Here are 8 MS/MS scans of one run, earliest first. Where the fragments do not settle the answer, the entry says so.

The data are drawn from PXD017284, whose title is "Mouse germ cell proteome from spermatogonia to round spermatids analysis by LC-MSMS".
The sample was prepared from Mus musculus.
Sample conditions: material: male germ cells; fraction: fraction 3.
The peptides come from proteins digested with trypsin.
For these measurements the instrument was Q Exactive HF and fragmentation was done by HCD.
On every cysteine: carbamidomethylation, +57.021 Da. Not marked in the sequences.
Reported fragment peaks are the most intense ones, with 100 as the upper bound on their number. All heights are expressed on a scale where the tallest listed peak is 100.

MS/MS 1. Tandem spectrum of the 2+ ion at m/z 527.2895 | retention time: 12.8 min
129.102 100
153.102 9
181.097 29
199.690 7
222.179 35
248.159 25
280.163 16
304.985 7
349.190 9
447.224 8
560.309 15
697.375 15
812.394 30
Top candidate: KLDHSGLGAR
Assignment confidence: fair
Alternatives: IKDHLQSGR - speculative
The evidence is split between these peptides.
Measured neutral mass: 1052.564 Da
Peak assignments (best match): 349.19 -> y7++ | 560.31 -> y6 | 697.38 -> y7 | 812.39 -> y8

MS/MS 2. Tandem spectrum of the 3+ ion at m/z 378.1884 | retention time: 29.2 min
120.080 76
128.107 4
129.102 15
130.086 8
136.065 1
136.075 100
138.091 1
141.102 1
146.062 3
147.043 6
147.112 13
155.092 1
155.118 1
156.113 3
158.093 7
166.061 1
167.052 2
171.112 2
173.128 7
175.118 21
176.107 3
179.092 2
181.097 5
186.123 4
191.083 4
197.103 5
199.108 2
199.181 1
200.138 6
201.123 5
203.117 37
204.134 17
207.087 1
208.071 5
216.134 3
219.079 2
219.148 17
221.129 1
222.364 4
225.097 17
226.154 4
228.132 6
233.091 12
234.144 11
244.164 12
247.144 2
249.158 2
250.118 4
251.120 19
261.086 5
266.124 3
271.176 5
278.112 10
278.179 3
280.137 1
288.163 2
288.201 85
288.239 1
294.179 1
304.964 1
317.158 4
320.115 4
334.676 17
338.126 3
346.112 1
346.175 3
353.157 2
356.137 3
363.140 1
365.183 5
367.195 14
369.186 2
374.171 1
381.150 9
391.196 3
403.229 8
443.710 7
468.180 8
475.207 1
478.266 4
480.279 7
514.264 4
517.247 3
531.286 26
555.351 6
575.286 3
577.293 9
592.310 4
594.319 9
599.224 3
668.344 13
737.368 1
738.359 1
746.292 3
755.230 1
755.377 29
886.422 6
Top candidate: VFMSHQDLR
Assignment confidence: firm
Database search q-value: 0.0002 | Measured neutral mass: 1131.543 Da | Residues the ladder does not order: none
Peak assignments: 120.08 -> F immonium | 158.09 -> y1-NH3 | 175.12 -> y1 | 219.15 -> a2 | 247.14 -> b2 | 271.18 -> y2-NH3 | 288.20 -> y2 | 334.68 -> y5++ | 338.13 -> int. MSH-H2O | 353.16 -> int. SHQ | 356.14 -> int. MSH | 369.19 -> y6-H2O++ | 381.15 -> int. HQD | 403.23 -> y3 | 443.71 -> y7++ | 468.18 -> int. SHQD | 514.26 -> y4-NH3 | 517.25 -> y8++ | 531.29 -> y4 | 668.34 -> y5 | 737.37 -> y6-H2O | 755.38 -> y6 | 886.42 -> y7

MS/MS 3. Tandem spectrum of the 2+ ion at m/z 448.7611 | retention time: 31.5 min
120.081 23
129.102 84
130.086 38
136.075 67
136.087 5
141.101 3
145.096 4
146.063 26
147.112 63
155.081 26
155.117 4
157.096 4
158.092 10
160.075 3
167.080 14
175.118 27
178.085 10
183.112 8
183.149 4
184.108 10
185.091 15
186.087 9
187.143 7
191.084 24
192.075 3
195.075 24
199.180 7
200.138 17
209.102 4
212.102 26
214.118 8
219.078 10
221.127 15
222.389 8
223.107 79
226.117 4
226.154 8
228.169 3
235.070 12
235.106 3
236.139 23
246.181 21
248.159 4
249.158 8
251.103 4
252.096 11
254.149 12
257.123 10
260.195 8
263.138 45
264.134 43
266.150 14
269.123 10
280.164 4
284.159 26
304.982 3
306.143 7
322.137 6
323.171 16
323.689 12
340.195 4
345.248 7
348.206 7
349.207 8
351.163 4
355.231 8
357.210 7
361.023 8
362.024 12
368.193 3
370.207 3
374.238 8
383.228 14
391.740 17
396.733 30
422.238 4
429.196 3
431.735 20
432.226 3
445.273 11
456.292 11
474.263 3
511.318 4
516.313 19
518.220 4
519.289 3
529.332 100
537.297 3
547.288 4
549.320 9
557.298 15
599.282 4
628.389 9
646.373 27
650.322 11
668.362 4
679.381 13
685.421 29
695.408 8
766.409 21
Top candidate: NPGVPSVVK
Assignment confidence: firm
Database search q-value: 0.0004 | Measured neutral mass: 895.508 Da | Residues the ladder does not order: P5-S6
Peak assignments: 129.10 -> y1-H2O | 130.09 -> y1-NH3 | 147.11 -> y1 | 184.11 -> a2 | 195.08 -> b2-NH3 | 212.10 -> b2 | 228.17 -> y2-H2O | 246.18 -> y2 | 252.10 -> b3-NH3 | 254.15 -> int. PGV | 266.15 -> int. VPS-H2O | 269.12 -> b3 | 284.16 -> int. VPS | 340.20 -> a4 | 345.25 -> y3 | 351.16 -> b4-NH3 | 368.19 -> b4 | 383.23 -> y8-NH3++ | 391.74 -> y8++ | 511.32 -> y5-H2O | 529.33 -> y5 | 685.42 -> y7
Likely also present: MSYAANLK (2+), giving 219.08 -> b2 | 260.20 -> y2 | 374.24 -> y3 | 445.27 -> y4 | 516.31 -> y5 | 766.41 -> y7

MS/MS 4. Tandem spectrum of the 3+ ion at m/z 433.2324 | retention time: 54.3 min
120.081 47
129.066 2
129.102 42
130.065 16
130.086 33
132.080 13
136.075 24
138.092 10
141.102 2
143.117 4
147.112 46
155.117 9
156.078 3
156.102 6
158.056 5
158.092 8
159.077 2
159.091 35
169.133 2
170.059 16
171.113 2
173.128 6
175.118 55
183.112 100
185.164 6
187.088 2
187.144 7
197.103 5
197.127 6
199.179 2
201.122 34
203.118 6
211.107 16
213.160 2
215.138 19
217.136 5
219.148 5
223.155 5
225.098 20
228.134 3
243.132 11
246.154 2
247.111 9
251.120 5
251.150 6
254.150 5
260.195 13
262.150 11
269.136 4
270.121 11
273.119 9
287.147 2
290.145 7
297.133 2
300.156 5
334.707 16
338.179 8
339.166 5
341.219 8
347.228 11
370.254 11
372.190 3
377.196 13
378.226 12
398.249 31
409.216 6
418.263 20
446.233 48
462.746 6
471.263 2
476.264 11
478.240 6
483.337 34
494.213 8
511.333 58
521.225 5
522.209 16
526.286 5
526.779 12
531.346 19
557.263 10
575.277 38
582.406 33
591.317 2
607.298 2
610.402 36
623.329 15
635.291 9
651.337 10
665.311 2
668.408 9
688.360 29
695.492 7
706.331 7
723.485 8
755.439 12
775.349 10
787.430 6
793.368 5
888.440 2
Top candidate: EVQWSHLASLK
Assignment confidence: firm
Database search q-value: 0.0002 | Measured neutral mass: 1296.675 Da | Residues the ladder does not order: E1-Q3
Peak assignments: 129.10 -> y1-H2O | 130.09 -> y1-NH3 | 147.11 -> y1 | 159.09 -> W immonium | 201.12 -> a2 | 211.11 -> b2-H2O | 260.20 -> y2 | 334.71 -> y6++ | 338.18 -> int. SHL | 339.17 -> b3-H2O | 347.23 -> y3 | 378.23 -> y7++ | 409.22 -> int. SHLA | 418.26 -> y4 | 462.75 -> y8-NH3++ | 471.26 -> y8++ | 526.29 -> y9-H2O++ | 526.78 -> y9-NH3++ | 531.35 -> y5 | 668.41 -> y6 | 755.44 -> y7
Likely also present: RGALIVLEGVDR (3+), giving 175.12 -> y1 | 290.15 -> y2 | 398.25 -> b4 | 446.23 -> y4 | 511.33 -> b5 | 575.28 -> y5 | 610.40 -> b6 | 688.36 -> y6 | 723.49 -> b7 | 787.43 -> y7

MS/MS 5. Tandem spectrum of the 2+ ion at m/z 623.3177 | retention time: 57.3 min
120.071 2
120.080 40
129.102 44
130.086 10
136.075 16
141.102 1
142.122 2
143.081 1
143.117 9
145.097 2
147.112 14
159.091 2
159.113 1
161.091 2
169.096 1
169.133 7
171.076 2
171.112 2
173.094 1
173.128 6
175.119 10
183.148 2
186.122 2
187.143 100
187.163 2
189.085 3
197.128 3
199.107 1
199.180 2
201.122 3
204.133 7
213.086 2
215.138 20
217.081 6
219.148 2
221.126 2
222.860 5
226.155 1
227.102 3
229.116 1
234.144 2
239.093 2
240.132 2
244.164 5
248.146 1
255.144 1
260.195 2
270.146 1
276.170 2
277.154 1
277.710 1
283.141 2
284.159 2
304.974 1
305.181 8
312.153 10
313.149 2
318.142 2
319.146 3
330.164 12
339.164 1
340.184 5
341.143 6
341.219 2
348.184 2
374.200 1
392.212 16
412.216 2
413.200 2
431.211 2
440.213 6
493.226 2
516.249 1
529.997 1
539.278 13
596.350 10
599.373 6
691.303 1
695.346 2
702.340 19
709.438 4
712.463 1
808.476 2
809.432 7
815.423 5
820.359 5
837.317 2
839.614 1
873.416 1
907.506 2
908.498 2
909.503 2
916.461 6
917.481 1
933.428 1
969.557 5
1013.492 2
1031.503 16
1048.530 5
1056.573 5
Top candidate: TLDTIYFSTGK
Assignment confidence: firm
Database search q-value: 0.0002 | Measured neutral mass: 1244.621 Da | Residues the ladder does not order: T1-L2
Peak assignments: 120.08 -> F immonium | 129.10 -> y1-H2O | 130.09 -> y1-NH3 | 136.08 -> Y immonium | 147.11 -> y1 | 161.09 -> int. ST-CO | 171.08 -> int. ST-H2O | 186.12 -> y2-H2O | 187.14 -> a2 | 189.09 -> int. ST | 197.13 -> b2-H2O | 201.12 -> int. LD-CO | 204.13 -> y2 | 215.14 -> b2 | 217.08 -> int. DT | 229.12 -> int. LD | 270.15 -> y5++ | 277.15 -> int. IY | 305.18 -> y3 | 312.15 -> b3-H2O | 330.16 -> b3 | 374.20 -> y4-H2O | 392.21 -> y4 | 413.20 -> b4-H2O | 431.21 -> b4 | 493.23 -> int. DTIY | 516.25 -> y9++ | 539.28 -> y5 | 702.34 -> y6 | 815.42 -> y7 | 916.46 -> y8 | 1013.49 -> y9-H2O | 1031.50 -> y9

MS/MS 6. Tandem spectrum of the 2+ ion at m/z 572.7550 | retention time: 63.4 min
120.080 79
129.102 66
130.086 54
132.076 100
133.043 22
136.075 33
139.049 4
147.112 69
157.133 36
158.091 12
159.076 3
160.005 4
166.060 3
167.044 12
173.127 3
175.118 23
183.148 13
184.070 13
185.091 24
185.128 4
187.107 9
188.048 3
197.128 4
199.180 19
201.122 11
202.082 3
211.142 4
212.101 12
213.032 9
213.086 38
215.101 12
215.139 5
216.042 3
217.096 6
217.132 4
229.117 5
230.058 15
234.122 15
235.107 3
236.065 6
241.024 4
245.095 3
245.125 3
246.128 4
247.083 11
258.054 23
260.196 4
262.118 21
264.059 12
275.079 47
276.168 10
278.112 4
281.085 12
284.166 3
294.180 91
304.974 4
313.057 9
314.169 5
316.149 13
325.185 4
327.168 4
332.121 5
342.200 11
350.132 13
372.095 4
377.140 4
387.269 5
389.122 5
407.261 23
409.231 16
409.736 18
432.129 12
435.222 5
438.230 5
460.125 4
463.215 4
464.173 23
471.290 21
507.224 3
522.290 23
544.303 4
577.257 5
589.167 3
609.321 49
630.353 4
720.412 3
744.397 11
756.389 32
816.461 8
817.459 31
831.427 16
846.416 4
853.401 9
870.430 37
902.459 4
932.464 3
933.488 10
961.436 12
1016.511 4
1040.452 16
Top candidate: NCNFSDIFK
Assignment confidence: firm
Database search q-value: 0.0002 | Measured neutral mass: 1143.495 Da | Residues the ladder does not order: N1-C2
Peak assignments: 120.08 -> F immonium | 129.10 -> y1-H2O | 130.09 -> y1-NH3 | 133.04 -> C(cam) immonium | 147.11 -> y1 | 247.08 -> a2 | 258.05 -> b2-NH3 | 275.08 -> b2 | 276.17 -> y2-H2O | 294.18 -> y2 | 316.15 -> int. SDI | 332.12 -> int. FSD-H2O | 350.13 -> int. FSD | 372.10 -> b3-NH3 | 389.12 -> b3 | 407.26 -> y3 | 463.22 -> int. FSDI | 464.17 -> int. NFSD | 507.22 -> y8-NH3++ | 522.29 -> y4 | 609.32 -> y5 | 756.39 -> y6 | 853.40 -> y7-NH3 | 870.43 -> y7

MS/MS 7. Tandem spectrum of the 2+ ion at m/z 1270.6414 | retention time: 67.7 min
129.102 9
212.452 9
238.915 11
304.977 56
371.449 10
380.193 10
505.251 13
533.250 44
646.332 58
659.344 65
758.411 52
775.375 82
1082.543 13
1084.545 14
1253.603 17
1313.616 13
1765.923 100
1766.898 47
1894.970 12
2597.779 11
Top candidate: FTFHLEPQVQAAQVADVPATSQR
Assignment confidence: tentative
Measured neutral mass: 2539.268 Da
Peak assignments: 380.19 -> int. HLE | 505.25 -> a4 | 533.25 -> b4 | 646.33 -> b5 | 659.34 -> y6 | 758.41 -> y7 | 775.38 -> b6 | 1765.92 -> y17 | 1894.97 -> y18

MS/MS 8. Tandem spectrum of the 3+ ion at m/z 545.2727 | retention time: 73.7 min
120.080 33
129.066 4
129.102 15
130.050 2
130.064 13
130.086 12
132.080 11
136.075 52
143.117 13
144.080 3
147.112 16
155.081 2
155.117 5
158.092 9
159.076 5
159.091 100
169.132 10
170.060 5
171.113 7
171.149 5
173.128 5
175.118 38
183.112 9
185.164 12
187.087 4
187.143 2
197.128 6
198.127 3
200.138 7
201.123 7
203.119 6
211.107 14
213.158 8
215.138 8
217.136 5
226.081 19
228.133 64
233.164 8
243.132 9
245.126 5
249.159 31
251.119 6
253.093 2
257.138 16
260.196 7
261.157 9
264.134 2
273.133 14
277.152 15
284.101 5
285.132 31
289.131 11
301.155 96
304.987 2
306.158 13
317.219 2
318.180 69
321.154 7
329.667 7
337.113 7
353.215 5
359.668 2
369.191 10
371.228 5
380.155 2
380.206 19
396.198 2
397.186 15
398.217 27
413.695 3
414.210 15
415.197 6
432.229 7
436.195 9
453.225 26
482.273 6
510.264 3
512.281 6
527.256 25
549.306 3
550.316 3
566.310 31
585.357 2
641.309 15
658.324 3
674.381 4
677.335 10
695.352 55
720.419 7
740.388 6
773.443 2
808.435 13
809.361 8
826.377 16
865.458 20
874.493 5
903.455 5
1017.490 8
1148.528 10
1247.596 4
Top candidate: HFIENQGLELFMR
Assignment confidence: firm
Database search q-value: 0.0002 | Measured neutral mass: 1632.796 Da | Residues the ladder does not order: H1-F2
Peak assignments: 120.08 -> F immonium | 158.09 -> y1-NH3 | 175.12 -> y1 | 257.14 -> a2 | 264.13 -> b4++ | 285.13 -> b2 | 289.13 -> y2-NH3 | 306.16 -> y2 | 321.15 -> b5++ | 380.21 -> b3-H2O | 398.22 -> b3 | 413.70 -> b7++ | 436.20 -> y3-NH3 | 453.23 -> y3 | 527.26 -> b4 | 566.31 -> y4 | 641.31 -> b5 | 677.34 -> y5-H2O | 695.35 -> y5 | 808.44 -> y6 | 809.36 -> b7-NH3 | 826.38 -> b7 | 865.46 -> y7